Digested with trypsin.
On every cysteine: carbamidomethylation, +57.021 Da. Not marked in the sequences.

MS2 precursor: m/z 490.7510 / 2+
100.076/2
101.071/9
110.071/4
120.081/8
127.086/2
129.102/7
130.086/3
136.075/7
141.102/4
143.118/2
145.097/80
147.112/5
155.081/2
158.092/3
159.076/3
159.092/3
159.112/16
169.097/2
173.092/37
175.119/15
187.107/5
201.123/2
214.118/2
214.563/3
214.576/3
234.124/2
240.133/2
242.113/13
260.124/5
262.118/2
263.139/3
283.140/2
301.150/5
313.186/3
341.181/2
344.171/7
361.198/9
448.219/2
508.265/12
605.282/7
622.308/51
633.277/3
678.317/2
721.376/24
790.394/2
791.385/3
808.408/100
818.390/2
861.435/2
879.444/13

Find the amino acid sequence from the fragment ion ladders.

Precursor m/z 490.7510, charge 2+, neutral mass 979.487 Da.

y-ion series, C-terminus onward, starting at 19.018 (water plus a proton):
y1 175.119: +156.101 = R
y2 361.198: +186.079 = W
y3 508.265: +147.067 = F
y4 622.308: +114.043 = N
y5 721.376: +99.068 = V
y6 808.408: +87.032 = S
y7 879.444: +71.036 = A
MH+ exceeds the last y ion by 101.05, corresponding to T

The b-ion series, read from the N-terminus, with a start of 1.007 (one proton):
b2 173.092: +172.085 = a gap that could be A + T
b3 260.124: +87.032 = S

For the matched peptide, TASVNFWR, the calculated mass is 979.488 Da.

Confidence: 99%
Peak identities:
120.081 imm F
145.097 a_2
155.081 b_2-H2O
158.092 y_1-NH3
159.076 AS internal
159.092 imm W
159.112 SV-CO internal
169.097 SV-H2O internal
173.092 b_2
175.119 y_1
187.107 SV internal
214.118 VN internal
234.124 NF-CO internal
242.113 b_3-H2O
260.124 b_3
262.118 NF internal
283.140 SVN-H2O internal
301.150 SVN internal
341.181 b_4-H2O
344.171 y_2-NH3
361.198 y_2
448.219 SVNF internal
508.265 y_3
605.282 y_4-NH3
622.308 y_4
721.376 y_5
790.394 y_6-H2O
791.385 y_6-NH3
808.408 y_6
861.435 y_7-H2O
879.444 y_7